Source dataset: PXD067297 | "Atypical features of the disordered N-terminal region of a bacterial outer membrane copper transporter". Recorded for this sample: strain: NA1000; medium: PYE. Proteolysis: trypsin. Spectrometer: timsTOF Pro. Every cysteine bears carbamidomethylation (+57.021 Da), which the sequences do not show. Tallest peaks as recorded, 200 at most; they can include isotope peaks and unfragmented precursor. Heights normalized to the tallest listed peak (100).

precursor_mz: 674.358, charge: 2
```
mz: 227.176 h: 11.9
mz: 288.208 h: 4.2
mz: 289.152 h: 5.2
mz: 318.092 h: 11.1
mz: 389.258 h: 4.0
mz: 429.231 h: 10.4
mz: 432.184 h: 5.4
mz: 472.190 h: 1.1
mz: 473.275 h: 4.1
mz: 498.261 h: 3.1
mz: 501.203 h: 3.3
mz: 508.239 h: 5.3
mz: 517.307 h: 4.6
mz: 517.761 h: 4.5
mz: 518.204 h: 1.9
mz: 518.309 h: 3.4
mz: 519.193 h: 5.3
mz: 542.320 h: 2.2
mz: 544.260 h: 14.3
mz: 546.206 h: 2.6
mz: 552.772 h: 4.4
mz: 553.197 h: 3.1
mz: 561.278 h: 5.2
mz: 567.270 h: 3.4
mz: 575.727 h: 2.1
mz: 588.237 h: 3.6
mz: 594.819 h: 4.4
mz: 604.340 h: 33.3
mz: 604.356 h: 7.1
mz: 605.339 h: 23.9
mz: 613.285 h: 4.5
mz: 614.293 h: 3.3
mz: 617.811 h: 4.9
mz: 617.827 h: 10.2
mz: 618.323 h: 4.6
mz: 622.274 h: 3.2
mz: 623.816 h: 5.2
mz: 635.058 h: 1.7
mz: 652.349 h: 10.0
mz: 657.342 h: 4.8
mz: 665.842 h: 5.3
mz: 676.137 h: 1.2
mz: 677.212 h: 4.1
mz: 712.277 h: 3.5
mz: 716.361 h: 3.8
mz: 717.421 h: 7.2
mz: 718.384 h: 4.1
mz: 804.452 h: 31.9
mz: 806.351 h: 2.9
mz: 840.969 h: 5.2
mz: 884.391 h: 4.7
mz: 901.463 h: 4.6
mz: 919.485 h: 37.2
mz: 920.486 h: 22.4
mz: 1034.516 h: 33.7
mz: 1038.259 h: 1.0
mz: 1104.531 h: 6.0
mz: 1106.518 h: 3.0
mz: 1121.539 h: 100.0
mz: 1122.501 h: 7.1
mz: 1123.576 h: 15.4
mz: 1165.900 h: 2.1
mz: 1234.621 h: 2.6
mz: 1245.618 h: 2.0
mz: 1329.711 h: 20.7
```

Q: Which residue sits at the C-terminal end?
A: R, arginine.

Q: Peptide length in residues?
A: Residue count: 12.

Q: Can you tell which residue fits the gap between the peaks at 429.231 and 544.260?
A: The gap comes to 115.029. The residue that fits is aspartate (D), residue mass 115.027.

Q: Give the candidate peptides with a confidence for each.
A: LLSDDSLSQTLR [very strong]

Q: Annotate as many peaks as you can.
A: 1121.54 y10; 919.49 y8; 1034.52 y9; 604.34 y5; 804.45 y7; 605.34 y5 iso1; 920.49 y8 iso1; 544.26 b5; 227.18 b2; 318.09 int(SDD); 429.23 b4; 717.42 y6; 1104.53 y10-NH3; 665.84 prec-NH3 2+; 561.28 y10 2+; 617.81 y11 2+; 517.31 y4; 901.46 y8-H2O; 517.76 y9 2+; 613.29 b6-H2O; 552.77 y10-NH3 2+; 288.21 y2; 389.26 y3; 614.29 b6-H2O iso1; 1234.62 y11